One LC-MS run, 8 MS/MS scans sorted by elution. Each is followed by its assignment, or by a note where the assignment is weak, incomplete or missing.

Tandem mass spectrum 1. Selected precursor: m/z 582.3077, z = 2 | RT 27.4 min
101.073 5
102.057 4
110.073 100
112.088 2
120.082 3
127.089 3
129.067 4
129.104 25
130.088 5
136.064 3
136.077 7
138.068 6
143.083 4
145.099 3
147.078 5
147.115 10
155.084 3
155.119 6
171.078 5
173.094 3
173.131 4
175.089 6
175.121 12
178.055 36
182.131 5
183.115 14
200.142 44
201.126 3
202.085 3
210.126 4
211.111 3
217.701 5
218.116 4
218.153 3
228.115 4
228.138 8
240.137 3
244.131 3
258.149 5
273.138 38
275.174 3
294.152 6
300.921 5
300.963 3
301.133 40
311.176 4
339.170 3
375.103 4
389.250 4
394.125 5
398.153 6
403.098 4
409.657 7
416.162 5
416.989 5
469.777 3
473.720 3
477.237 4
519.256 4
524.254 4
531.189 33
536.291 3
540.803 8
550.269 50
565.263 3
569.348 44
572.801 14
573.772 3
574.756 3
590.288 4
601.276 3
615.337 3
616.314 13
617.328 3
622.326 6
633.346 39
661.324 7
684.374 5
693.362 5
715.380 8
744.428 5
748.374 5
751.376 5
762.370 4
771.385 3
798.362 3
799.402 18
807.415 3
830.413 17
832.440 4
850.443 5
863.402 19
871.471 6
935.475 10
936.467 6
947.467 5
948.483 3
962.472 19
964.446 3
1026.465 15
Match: QVGANASLQM(ox)K via the M+1 peak
Probability: 0.80
Also possible: none found
Ion assignments: {"101.073": "a1", "129.104": "y1-H2O", "130.088": "y1-NH3", "147.115": "y1", "200.142": "a2", "210.126": "b2-H2O", "211.111": "b2-NH3", "228.138": "b2", "294.152": "y2", "339.170": "b4-NH3", "524.254": "b6-NH3", "572.801": "parent-H2O(2+)", "622.326": "y5", "693.362": "y6", "807.415": "y7", "871.471": "y9-CH4SO", "935.475": "y9"}

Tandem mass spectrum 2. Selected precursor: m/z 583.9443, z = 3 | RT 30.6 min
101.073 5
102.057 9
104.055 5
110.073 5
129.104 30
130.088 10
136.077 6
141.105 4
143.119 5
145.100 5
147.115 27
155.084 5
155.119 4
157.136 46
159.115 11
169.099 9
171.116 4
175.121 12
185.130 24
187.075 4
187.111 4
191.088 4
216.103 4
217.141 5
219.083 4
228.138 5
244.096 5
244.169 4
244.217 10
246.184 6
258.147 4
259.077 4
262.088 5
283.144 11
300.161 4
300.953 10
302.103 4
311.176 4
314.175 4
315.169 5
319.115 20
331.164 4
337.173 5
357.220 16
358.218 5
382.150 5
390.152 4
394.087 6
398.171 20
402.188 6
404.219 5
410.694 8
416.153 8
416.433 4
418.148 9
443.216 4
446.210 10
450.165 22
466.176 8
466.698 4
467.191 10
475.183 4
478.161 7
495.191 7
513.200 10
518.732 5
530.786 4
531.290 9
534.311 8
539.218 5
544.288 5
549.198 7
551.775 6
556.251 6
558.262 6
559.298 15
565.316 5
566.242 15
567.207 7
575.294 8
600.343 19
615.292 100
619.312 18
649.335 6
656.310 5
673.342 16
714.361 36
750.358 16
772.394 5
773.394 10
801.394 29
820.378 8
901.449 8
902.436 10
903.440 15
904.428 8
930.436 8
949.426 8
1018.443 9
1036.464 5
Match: KGEMINM(ox)ESVGN(-nh3)GQTR
Probability: 0.45
Also possible: KGEMINM(ox)ESVGNGQ(-nh3)TR - 0.20
The doubt is over which residue is modified.
Ion assignments, assuming the first: {"101.073": "imm Q", "102.057": "imm E", "104.055": "imm M", "169.099": "b2-NH3", "175.121": "y1", "315.169": "b3", "337.173": "b6(2+)", "410.694": "b7(2+)", "446.210": "b4", "466.698": "b8-NH3(2+)", "518.732": "b9(2+)", "558.262": "y5", "559.298": "b5", "615.292": "y6", "656.310": "b6-NH3", "673.342": "b6", "714.361": "y7", "801.394": "y8", "820.378": "b7", "930.436": "y9", "949.426": "b8", "1018.443": "b9-H2O", "1036.464": "b9"}

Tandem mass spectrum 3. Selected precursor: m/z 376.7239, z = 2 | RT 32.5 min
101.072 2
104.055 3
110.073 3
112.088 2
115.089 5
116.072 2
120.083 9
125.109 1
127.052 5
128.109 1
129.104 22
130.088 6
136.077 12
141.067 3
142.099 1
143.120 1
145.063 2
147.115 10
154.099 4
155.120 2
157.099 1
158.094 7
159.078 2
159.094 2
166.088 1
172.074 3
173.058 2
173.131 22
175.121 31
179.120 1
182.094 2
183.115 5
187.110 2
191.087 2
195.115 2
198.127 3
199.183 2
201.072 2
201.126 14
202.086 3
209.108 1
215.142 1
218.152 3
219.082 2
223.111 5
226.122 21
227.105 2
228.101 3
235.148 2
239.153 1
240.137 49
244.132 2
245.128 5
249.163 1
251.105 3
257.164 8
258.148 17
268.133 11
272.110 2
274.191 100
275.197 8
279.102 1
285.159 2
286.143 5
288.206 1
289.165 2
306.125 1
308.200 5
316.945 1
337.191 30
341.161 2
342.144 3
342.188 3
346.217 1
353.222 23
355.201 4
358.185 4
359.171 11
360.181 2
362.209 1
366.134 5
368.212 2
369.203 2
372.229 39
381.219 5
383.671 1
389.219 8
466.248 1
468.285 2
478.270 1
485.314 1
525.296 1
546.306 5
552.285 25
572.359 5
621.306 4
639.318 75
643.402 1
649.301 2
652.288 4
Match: GD(-h2o)ILPQK
Probability: 0.75
Also possible: none found
Ion assignments: {"101.072": "imm Q", "127.052": "a2", "129.104": "y1-H2O", "130.088": "y1-NH3", "147.115": "y1", "240.137": "a3", "257.164": "y2-H2O", "258.148": "y2-NH3", "268.133": "b3", "353.222": "a4", "355.201": "y3-NH3", "368.212": "parent-NH3(2+)", "372.229": "y3", "381.219": "b4", "468.285": "y4-NH3", "478.270": "b5", "485.314": "y4"}

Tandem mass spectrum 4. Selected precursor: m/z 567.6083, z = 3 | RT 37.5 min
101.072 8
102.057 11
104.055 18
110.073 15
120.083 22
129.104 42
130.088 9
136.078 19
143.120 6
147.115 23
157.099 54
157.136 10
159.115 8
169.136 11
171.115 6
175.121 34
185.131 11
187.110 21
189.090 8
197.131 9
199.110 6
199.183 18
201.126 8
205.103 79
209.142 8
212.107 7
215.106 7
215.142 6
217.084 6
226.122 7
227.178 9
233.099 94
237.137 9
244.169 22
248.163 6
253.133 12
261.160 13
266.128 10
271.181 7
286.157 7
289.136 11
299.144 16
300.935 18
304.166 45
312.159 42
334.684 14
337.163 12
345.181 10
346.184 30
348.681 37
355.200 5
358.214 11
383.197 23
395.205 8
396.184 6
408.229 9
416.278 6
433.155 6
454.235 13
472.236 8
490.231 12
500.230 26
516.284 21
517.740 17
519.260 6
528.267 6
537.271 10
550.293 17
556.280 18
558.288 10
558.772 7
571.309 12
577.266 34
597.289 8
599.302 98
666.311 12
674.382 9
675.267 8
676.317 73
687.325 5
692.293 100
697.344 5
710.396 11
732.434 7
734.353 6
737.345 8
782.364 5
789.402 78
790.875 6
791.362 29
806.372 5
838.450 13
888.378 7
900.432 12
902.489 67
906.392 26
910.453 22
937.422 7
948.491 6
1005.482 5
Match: AGHAYVPVDVN(deam)SADER
Probability: 0.99
Also possible: none found
Ion assignments: {"101.072": "a2", "102.057": "imm E", "110.073": "imm H", "136.078": "imm Y", "175.121": "y1", "266.128": "b3", "286.157": "y2-H2O", "289.136": "y5(2+)", "304.166": "y2", "312.159": "int PVD", "337.163": "b4", "348.681": "b7(2+)", "396.184": "y7(2+)", "472.236": "a5", "490.231": "y4", "500.230": "b5", "571.309": "a6", "577.266": "y5", "597.289": "b12-H2O(2+)", "599.302": "b6", "675.267": "y6-NH3", "692.293": "y6", "791.362": "y7", "888.378": "y8-H2O", "906.392": "y8", "910.453": "b9"}

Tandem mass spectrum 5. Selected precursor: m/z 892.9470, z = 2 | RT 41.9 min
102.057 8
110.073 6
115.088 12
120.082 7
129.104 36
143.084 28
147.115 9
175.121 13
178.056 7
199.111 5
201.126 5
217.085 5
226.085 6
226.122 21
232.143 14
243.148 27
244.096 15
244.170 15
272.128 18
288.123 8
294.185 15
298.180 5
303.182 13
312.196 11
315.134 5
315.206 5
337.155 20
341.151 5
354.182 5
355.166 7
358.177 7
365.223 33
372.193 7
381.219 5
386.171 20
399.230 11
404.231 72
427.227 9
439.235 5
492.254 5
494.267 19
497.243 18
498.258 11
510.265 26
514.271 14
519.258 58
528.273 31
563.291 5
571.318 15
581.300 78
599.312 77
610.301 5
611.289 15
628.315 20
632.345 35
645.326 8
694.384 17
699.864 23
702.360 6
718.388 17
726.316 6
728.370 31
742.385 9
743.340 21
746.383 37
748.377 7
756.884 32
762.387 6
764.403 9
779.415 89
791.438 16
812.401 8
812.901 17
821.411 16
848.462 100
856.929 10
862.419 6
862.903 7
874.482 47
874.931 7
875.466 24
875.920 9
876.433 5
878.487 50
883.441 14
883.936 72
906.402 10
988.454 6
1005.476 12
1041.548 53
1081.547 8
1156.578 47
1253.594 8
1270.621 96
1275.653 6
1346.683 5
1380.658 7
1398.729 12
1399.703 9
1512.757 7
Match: AAENKNDYVFIDTAGR via the M+1 peak
Probability: 0.99
Also possible: none found
Ion assignments: {"102.057": "imm E", "115.088": "a2", "120.082": "imm F", "143.084": "b2", "175.121": "y1", "217.085": "int DT", "226.085": "int EN-H2O", "232.143": "y2", "243.148": "int NK", "244.096": "int EN", "272.128": "b3", "288.123": "int DTA", "303.182": "y3", "315.134": "int AEN", "354.182": "int ENK-H2O", "358.177": "a4", "372.193": "int ENK", "386.171": "b4", "404.231": "y4", "497.243": "b5-NH3", "514.271": "b5", "519.258": "y5", "610.301": "b6-H2O", "611.289": "b6-NH3", "628.315": "b6", "632.345": "y6", "699.864": "y12(2+)", "726.316": "b7-NH3", "743.340": "b7", "748.377": "y13-NH3(2+)", "756.884": "y13(2+)", "762.387": "y7-NH3", "779.415": "y7", "812.401": "y14-H2O(2+)", "812.901": "y14-NH3(2+)", "821.411": "y14(2+)", "856.929": "y15(2+)", "878.487": "y8", "883.441": "parent-H2O(2+)", "883.936": "parent-NH3(2+)", "906.402": "b8", "988.454": "b9-NH3", "1005.476": "b9", "1041.548": "y9", "1156.578": "y10", "1253.594": "y11-NH3", "1270.621": "y11", "1380.658": "b12", "1398.729": "y12", "1512.757": "y13"}

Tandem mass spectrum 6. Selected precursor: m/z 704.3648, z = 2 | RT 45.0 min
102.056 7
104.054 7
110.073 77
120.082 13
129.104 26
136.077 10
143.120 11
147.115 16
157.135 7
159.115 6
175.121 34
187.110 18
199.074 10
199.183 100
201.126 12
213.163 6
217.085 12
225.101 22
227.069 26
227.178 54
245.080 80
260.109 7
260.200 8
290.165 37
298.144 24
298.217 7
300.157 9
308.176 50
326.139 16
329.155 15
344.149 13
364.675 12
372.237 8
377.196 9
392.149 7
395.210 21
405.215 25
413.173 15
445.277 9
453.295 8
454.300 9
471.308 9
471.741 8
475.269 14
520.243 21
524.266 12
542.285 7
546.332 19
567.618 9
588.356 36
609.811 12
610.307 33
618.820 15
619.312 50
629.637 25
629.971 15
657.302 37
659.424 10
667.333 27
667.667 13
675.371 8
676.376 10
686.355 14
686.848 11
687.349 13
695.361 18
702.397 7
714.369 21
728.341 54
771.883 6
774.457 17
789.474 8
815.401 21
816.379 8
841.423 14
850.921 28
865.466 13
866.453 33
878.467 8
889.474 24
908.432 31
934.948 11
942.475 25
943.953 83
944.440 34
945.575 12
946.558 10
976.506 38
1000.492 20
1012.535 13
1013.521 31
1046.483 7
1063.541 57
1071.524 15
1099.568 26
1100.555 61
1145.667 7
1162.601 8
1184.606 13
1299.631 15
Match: GIHSFYN(deam)LSAAAR
Probability: 0.95
Also possible: none found
Ion assignments: {"110.073": "imm H", "120.082": "imm F", "136.077": "imm Y", "143.120": "a2", "175.121": "y1", "290.165": "b3-H2O", "308.176": "b3", "377.196": "b4-H2O", "395.210": "b4", "475.269": "y5", "524.266": "b5-H2O", "542.285": "b5", "588.356": "y6", "610.307": "y11-H2O(2+)", "619.312": "y11(2+)", "686.355": "y7-NH3", "695.361": "parent-H2O(2+)", "866.453": "y8", "1013.521": "y9", "1100.555": "y10"}

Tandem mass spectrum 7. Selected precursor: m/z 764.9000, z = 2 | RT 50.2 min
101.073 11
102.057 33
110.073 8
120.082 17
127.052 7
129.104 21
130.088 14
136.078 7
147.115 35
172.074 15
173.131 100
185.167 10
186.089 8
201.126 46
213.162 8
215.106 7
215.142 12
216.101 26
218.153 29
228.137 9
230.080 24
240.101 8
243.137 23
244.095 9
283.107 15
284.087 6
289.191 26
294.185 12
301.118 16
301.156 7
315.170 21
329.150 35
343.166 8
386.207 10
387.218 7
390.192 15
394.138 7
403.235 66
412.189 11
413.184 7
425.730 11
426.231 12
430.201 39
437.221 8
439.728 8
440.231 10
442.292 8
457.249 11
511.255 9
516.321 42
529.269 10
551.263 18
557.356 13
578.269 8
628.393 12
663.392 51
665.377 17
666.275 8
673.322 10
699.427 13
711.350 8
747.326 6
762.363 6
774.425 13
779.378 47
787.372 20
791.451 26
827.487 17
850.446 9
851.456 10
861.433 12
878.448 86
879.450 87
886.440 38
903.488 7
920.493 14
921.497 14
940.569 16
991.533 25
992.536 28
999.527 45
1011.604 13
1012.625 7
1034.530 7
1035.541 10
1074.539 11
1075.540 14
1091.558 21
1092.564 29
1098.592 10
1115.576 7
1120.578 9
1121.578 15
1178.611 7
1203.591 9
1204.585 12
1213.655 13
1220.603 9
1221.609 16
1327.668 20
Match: TVNDVIVNSEYFK via the M+1 peak
Probability: 0.99
Also possible: none found
Ion assignments: {"102.057": "imm E", "120.082": "imm F", "129.104": "y1-H2O", "130.088": "y1-NH3", "136.078": "imm Y", "147.115": "y1", "173.131": "a2", "201.126": "b2", "294.185": "y2", "301.156": "int VNS", "315.170": "b3", "329.150": "int VND", "412.189": "b4-H2O", "430.201": "b4", "457.249": "y3", "511.255": "b5-H2O", "529.269": "b5", "673.322": "y5", "787.372": "y6", "886.440": "y7", "999.527": "y8", "1098.592": "y9", "1327.668": "y11"}

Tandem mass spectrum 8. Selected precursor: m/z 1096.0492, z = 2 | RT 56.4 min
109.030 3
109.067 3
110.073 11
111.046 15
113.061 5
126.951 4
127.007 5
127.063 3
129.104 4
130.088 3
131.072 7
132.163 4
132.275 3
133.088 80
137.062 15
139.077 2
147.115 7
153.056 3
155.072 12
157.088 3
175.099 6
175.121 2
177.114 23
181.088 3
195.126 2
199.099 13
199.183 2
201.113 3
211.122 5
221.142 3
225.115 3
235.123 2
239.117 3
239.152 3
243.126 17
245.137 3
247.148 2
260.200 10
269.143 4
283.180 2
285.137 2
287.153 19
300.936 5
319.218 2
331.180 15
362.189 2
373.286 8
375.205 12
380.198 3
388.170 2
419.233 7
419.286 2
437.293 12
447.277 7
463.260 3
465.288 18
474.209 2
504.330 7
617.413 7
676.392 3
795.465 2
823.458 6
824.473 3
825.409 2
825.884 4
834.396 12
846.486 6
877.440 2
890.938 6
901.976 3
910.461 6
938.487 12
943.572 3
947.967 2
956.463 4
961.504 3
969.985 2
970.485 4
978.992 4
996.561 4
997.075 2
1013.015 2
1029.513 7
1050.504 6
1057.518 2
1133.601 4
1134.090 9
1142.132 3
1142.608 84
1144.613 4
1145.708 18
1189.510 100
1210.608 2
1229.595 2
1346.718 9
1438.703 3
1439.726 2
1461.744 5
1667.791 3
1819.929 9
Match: none found

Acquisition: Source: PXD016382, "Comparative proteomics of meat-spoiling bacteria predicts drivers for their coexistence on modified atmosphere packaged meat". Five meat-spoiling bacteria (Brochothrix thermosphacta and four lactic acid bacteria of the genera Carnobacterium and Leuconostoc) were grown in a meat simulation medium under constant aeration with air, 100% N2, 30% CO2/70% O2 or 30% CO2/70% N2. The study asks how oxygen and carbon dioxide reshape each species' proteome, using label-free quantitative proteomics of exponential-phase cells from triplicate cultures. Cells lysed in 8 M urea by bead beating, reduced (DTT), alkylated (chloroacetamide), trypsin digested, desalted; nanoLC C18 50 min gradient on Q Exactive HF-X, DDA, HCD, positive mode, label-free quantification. Experimental condition: material: bacterial cells; medium: meat simulation medium; time: exponential growth phase. For digestion, trypsin was used. The peptide ions were fragmented by HCD; the mass spectrometer was Q Exactive HF-X.